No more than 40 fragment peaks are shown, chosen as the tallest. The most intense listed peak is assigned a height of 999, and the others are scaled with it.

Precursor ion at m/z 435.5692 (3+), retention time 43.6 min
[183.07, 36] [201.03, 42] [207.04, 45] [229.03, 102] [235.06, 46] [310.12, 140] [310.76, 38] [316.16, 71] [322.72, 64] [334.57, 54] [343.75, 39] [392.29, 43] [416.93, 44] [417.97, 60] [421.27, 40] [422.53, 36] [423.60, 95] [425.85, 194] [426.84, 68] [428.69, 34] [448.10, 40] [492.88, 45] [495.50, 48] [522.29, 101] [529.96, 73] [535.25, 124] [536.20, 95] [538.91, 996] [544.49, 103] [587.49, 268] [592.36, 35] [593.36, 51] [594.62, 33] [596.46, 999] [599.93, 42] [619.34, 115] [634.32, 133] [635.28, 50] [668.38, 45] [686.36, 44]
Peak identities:
229.03 → b2
310.12 → y5^2
316.16 → b3
343.75 → b6^2
495.50 → y8^2
522.29 → y4
538.91 → y9^2
587.49 → y10-18^2
596.46 → y10^2
619.34 → y5
686.36 → b6
Plausible peptides:
  IDSLKEPPMFK, almost certain, 99%
Modifications: none; Chemical formula: C60H97N13O17S; Calculated monoisotopic mass: 1303.6846 Da; Mass error: +0.9 ppm; Intensity explained: 62%; Bond coverage: 5 of 10; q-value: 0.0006; Protein match: Oligopeptide transport system ATP-binding protein (SAMN02745229_00300, A0A1M5QFY1); Protein's organism: Butyrivibrio fibrisolvens

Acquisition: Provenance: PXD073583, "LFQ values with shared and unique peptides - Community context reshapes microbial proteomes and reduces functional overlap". Sample details: medium: YCFA medium. Digest: trypsin. The spectra were recorded with CID fragmentation. Fragment masses are of low resolution, good to about 0.5 m/z.